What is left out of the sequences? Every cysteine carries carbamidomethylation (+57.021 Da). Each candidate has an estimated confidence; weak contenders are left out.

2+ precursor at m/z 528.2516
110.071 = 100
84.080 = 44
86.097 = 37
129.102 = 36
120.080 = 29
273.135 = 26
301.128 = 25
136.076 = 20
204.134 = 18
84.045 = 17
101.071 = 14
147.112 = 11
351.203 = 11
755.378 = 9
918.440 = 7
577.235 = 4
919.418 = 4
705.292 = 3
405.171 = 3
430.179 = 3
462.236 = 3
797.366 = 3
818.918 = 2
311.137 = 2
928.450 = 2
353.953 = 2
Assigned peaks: {"y1+ +K": 147.11, "y2+ +G": 204.13, "y3+ +F": 351.20, "y6+ +FEQ": 755.38, "y7+ +Y": 918.44, "b2+ +HY": 301.13, "b4+ +FE": 577.24, "b5+ +Q": 705.29, "y1-H2O+": 129.10, "y4-NH3+": 462.24, "b3-H2O+": 430.18, "a2+": 273.14, "internal YF": 311.14, "E-H2O immonium": 84.05, "K-NH3 immonium": 84.08, "Q immonium": 101.07, "H immonium": 110.07, "F immonium": 120.08, "Y immonium": 136.08}
Suggested sequence: HYFEQFGK (prob. 99%)
Modified residues: none | Precursor mass error: +1.3 ppm | Protein match: RNA-binding protein Musashi homolog 1 (Msi1, Q61474) | Protein positions: 127-134 | Species: Mus musculus | Precursor neutral mass: 1054.489 Da | Residues the ladder does not order: F3-E4

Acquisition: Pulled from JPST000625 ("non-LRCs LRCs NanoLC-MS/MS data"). The biological material was derived from Mus musculus. The sample was digested using trypsin. The experiment used Q Exactive as its mass spectrometer.